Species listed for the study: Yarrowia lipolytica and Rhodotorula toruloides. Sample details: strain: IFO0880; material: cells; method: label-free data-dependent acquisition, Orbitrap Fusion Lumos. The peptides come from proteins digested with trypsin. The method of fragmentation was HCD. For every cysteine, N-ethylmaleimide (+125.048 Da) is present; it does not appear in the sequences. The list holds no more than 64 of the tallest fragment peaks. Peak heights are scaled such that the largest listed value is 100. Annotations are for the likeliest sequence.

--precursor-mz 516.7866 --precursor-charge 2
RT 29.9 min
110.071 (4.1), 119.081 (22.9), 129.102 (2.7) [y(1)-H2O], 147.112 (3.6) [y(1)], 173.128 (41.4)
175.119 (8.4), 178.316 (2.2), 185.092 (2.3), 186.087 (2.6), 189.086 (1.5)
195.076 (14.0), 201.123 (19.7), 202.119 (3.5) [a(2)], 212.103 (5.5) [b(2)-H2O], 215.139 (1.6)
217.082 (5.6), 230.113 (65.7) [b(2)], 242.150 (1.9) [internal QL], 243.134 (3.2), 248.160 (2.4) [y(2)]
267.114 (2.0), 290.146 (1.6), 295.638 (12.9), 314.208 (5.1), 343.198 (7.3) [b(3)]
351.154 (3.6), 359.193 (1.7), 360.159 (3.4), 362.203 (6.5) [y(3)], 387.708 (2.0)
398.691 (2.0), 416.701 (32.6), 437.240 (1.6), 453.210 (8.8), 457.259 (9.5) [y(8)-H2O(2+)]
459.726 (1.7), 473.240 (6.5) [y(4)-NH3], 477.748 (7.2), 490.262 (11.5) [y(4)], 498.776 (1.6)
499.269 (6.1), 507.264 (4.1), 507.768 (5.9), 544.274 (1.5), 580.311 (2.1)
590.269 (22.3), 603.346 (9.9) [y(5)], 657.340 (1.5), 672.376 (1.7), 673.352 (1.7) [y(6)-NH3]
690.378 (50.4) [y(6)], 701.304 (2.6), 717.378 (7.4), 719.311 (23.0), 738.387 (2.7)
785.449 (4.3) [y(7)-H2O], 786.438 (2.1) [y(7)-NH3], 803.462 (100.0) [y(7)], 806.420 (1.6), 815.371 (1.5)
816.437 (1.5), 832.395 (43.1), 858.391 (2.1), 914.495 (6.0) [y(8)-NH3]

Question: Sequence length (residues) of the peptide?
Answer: It has 9 residues.

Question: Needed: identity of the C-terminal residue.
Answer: Lysine, i.e. K.

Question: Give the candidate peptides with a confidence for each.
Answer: TQLSLQNTK - very strong, 99%
Looks chimeric with: SILEHYDR (2+), giving y(1) 175.119, b(2) 201.123, y(2) 290.146, b(3) 314.208, y(3) 453.210, b(5) 580.311, y(4) 590.269, y(5) 719.311, y(6) 832.395